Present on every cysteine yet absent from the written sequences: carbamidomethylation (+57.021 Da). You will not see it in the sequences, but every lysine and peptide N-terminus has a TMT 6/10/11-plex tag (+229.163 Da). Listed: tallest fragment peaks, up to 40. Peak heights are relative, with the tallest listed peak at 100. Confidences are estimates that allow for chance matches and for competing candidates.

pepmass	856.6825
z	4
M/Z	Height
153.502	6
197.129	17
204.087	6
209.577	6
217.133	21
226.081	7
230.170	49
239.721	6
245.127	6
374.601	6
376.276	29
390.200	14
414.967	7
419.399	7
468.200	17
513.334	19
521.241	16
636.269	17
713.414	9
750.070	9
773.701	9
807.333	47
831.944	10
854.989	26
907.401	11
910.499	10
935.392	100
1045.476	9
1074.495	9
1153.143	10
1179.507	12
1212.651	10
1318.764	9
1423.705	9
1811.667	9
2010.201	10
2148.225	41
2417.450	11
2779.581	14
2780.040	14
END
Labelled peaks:
* 376.276 = y(1)
* 513.334 = y(2)
* 713.414 = y(4)
* 390.200 = b(1)
* 521.241 = b(2)
* 636.269 = b(3)
* 807.333 = b(5)
* 935.392 = b(6)
* 1179.507 = b(8)
* 854.989 = y(11)-H3PO4++
* 907.401 = a(6)
* 197.129 = int PV
* 217.133 = int PF-CO
* 245.127 = int PF
* 230.170 = cleaved tag
Peptide call: CMDGNQPFPVLEPKDS[Phospho]PFLAEHK, highly likely, 90%
Mods: phosphorylation on S16; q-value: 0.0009; Source protein: Liprin-beta-2 (PPFIBP2, Q8ND30); Protein positions: 399-421; Taxon: Homo sapiens

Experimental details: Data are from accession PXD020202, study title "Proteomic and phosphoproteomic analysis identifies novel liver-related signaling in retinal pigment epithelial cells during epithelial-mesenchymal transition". Sample origin: Homo sapiens. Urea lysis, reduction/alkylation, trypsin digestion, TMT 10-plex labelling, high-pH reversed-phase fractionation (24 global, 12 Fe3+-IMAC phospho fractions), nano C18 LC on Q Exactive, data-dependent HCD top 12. Recorded for this sample: strain: hiPSC-derived retinal pigment epithelium (from IMR-90 fibroblast iPSCs); material: cells. Cleavage enzyme: trypsin. Instrument: Q Exactive. Where isotope peaks gave a fragment's charge, it was converted to its singly charged m/z.